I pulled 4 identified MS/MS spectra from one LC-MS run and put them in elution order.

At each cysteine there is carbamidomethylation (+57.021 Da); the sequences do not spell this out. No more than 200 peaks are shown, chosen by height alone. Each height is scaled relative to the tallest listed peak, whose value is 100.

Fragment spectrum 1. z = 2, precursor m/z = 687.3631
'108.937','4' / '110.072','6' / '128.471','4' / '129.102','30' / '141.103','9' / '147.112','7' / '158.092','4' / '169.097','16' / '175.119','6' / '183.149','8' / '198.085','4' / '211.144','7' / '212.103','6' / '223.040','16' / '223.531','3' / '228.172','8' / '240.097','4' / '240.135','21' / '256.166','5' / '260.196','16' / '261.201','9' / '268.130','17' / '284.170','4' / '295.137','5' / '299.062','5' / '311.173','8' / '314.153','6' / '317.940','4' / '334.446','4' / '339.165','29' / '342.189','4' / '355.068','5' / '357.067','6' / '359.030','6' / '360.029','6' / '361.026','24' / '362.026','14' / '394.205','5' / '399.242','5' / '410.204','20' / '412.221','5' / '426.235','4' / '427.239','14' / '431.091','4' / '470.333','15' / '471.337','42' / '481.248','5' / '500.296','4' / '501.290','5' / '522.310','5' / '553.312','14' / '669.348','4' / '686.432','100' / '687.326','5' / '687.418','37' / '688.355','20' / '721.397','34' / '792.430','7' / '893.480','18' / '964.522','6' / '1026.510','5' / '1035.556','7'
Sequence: [+42.0106]-GAPAAATAPAPTAHK 0.99
Peak labels: 147.112 (y1), 284.170 (y2), 553.312 (y5), 721.397 (y7), 792.430 (y8), 893.480 (y9), 964.522 (y10), 1035.556 (y11), 268.130 (b3), 339.165 (b4), 410.204 (b5), 481.248 (b6), 129.102 (y1-H2O), 240.135 (a3), 311.173 (a4), 412.221 (int PAAAT), 110.072 (Imm-H)

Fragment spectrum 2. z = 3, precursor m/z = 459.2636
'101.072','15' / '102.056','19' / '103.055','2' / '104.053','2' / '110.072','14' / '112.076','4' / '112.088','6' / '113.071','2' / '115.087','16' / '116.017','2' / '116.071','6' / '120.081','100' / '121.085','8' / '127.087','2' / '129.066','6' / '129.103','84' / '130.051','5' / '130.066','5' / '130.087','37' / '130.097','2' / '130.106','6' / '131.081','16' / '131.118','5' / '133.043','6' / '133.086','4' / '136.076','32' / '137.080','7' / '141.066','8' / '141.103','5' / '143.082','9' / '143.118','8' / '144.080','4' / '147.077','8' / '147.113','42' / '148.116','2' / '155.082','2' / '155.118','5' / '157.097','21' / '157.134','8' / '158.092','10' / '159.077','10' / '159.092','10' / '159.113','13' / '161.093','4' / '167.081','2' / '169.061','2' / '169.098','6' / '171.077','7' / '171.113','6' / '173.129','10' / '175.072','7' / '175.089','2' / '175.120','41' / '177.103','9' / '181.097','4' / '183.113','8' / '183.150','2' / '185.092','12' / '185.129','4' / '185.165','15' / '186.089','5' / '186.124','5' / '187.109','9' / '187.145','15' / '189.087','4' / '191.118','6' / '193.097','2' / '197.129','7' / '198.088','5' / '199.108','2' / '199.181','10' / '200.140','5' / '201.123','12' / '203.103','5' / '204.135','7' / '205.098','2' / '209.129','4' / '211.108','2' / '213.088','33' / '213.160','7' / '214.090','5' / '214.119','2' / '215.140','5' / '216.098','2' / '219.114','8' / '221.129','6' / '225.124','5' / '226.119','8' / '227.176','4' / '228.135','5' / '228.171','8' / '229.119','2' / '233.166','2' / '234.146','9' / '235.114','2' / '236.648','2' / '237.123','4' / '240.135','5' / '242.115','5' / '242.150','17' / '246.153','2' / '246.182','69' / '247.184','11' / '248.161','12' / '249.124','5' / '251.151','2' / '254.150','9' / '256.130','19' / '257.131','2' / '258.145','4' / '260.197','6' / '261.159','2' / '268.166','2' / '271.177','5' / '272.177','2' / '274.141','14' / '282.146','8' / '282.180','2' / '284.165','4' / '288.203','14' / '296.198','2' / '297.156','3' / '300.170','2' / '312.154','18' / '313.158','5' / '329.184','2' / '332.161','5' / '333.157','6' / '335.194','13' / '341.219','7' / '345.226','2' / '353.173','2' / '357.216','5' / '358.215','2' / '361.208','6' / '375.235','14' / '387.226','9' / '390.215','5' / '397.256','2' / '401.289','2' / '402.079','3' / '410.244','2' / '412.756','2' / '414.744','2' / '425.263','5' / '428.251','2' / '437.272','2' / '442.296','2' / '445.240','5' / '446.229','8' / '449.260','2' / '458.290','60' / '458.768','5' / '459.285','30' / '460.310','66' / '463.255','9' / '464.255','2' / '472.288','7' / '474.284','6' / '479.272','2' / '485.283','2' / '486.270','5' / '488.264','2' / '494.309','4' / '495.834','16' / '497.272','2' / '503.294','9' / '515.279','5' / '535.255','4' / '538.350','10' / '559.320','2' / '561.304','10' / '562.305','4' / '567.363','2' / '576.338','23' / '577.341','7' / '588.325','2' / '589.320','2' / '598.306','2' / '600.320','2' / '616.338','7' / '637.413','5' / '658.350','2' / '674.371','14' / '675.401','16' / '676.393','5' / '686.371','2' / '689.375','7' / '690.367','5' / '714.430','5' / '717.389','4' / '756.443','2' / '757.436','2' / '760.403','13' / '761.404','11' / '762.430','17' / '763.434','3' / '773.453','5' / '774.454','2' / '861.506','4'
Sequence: SSVLQVSVLQSTK 0.99
Peak labels: 147.113 (y1), 248.161 (y2), 335.194 (y3), 463.255 (y4), 576.338 (y5), 675.401 (y6), 762.430 (y7), 861.506 (y8), 175.072 (b2), 274.141 (b3), 387.226 (b4), 515.279 (b5), 129.103 (y1-H2O), 130.087 (y1-NH3), 116.071 (y2-NH3++), 159.092 (y3-H2O++), 445.240 (y4-H2O), 446.229 (y4-NH3), 559.320 (y5-NH3), 256.130 (b3-H2O), 497.272 (b5-H2O), 147.077 (a2), 329.184 (int LQS), 341.219 (int VLQ), 428.251 (int SVLQ), 101.072 (Imm-Q), 148.116 (y1 isotope), 257.131 (b3-H2O isotope), 464.255 (y4 isotope), 577.341 (y5 isotope), 763.434 (y7 isotope)

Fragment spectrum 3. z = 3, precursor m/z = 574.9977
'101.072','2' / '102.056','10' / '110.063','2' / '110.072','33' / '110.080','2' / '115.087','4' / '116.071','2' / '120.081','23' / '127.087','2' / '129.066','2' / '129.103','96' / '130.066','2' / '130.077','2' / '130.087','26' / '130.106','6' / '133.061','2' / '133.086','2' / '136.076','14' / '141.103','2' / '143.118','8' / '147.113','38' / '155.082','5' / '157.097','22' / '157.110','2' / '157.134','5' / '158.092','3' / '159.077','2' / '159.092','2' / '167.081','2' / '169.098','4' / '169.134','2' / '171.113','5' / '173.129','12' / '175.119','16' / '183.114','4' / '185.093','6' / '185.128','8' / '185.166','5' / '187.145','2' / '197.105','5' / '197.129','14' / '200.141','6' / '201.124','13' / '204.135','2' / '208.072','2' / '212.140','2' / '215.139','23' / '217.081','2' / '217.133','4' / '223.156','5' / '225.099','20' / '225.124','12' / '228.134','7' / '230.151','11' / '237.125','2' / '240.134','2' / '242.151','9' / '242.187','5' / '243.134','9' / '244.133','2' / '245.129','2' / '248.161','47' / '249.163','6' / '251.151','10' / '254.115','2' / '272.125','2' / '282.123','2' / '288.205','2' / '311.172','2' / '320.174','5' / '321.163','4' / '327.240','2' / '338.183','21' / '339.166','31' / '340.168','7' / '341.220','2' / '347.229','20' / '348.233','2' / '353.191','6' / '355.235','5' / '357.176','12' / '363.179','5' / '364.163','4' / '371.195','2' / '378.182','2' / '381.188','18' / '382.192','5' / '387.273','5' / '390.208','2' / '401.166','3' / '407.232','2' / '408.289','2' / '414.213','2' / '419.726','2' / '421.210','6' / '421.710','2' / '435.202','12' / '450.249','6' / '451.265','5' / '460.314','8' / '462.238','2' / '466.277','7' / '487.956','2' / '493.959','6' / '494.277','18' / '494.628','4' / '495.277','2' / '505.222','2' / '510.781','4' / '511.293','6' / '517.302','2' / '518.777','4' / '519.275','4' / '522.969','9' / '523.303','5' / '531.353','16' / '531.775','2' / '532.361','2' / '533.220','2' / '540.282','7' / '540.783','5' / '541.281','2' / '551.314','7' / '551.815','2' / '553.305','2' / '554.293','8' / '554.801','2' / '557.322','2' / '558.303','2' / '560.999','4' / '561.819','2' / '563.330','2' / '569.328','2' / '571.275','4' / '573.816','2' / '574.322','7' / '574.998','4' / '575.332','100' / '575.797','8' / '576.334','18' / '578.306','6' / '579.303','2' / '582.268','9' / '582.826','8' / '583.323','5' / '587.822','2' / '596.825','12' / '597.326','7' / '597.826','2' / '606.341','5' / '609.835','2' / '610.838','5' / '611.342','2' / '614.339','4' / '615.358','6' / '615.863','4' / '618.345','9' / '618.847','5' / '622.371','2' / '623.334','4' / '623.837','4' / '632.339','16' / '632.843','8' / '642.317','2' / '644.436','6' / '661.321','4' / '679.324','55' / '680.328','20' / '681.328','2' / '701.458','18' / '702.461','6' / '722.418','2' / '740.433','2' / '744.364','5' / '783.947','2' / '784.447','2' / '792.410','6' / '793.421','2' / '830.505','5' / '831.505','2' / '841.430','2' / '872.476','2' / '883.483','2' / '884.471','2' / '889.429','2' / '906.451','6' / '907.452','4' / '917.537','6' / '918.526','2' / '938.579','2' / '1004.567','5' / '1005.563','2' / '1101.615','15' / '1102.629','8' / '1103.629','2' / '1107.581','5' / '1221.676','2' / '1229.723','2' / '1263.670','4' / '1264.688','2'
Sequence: [+43.0058]-LSHLKPSSEGLAIVTK 0.99
Peak labels: 147.113 (y1), 248.161 (y2), 347.229 (y3), 460.314 (y4), 531.353 (y5), 644.436 (y6), 701.458 (y7), 830.505 (y8), 917.537 (y9), 1004.567 (y10), 1101.615 (y11), 551.314 (y11++), 1229.723 (y12), 615.358 (y12++), 740.433 (y14++), 493.959 (y14+++), 783.947 (y15++), 522.969 (y15+++), 157.097 (b1), 244.133 (b2), 381.188 (b3), 494.277 (b4), 622.371 (b5), 540.282 (b10++), 596.825 (b11++), 1263.670 (b12), 632.339 (b12++), 130.087 (y1-NH3), 230.151 (y2-H2O), 116.071 (y2-NH3++), 363.179 (b3-H2O), 531.775 (b10-NH3++), 587.822 (b11-H2O++), 623.334 (b12-H2O++), 623.837 (b12-NH3++), 129.103 (a1), 353.191 (a3), 466.277 (a4), 569.328 (p-NH3+++), 574.998 (p+++), 143.118 (int GL-CO), 157.134 (int LA-CO), 167.081 (int PS-H2O), 171.113 (int GL), 173.129 (int VT-CO), 183.114 (int VT-H2O), 185.093 (int PS), 185.128 (int LA), 197.105 (int SH-CO), 201.124 (int VT), 217.081 (int SE), 223.156 (int HL-CO), 225.099 (int SH), 242.151 (int GLA), 242.187 (int LK), 251.151 (int HL), 254.115 (int PSS-H2O), 272.125 (int PSS), 320.174 (int SHL-H2O), 338.183 (int SHL), 355.235 (int GLAI), 371.195 (int EGLA), 401.166 (int PSSE), 571.275 (int PSSEGL), 102.056 (Imm-E), 110.072 (Imm-H), 249.163 (y2 isotope), 348.233 (y3 isotope), 382.192 (b3 isotope), 495.277 (b4 isotope), 523.303 (y15+++ isotope), 532.361 (y5 isotope), 540.783 (b10++ isotope), 541.281 (b10++ 2nd isotope), 551.815 (y11++ isotope), 597.326 (b11++ isotope), 597.826 (b11++ 2nd isotope), 615.863 (y12++ isotope), 632.843 (b12++ isotope), 702.461 (y7 isotope), 784.447 (y15++ isotope), 831.505 (y8 isotope), 1005.563 (y10 isotope)

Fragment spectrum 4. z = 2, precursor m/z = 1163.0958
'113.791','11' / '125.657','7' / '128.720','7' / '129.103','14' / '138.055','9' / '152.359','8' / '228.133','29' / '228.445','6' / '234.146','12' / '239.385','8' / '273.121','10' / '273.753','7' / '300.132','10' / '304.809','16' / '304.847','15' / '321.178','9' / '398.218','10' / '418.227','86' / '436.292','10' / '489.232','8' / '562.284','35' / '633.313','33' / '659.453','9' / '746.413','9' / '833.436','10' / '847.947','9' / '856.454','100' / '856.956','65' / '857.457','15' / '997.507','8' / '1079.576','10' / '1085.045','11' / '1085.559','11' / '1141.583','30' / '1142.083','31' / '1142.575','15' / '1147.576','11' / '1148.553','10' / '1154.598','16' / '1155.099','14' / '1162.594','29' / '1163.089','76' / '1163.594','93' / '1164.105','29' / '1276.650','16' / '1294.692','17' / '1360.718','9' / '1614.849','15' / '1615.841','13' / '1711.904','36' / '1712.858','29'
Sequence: [+43.0058]-LASQGNPPLKEWQSLAGSPSSK 0.99
Peak labels: 234.146 (y2), 321.178 (y3), 418.227 (y4), 562.284 (y6), 633.313 (y7), 746.413 (y8), 833.436 (y9), 1147.576 (y11), 1614.849 (y15), 1711.904 (y16), 856.454 (y16++), 1085.045 (y21++), 228.133 (b2), 847.947 (y16-NH3++), 997.507 (y19-NH3++), 129.103 (a1), 1154.598 (p-NH3++), 1163.089 (p++), 273.121 (int SQG), 300.132 (int QGN), 436.292 (int PPLK), 856.956 (y16++ isotope), 857.457 (y16++ 2nd isotope), 1155.099 (p-NH3++ isotope), 1163.594 (p++ isotope), 1164.105 (p++ 2nd isotope), 1615.841 (y15 isotope)

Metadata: Taxonomy: Homo sapiens. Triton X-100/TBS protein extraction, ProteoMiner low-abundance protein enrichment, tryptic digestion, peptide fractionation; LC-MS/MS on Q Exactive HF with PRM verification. Sample conditions: material: liver tissue; method: LC-MS/MS, Q Exactive HF. For digestion, trypsin was used. Fragmentation by HCD.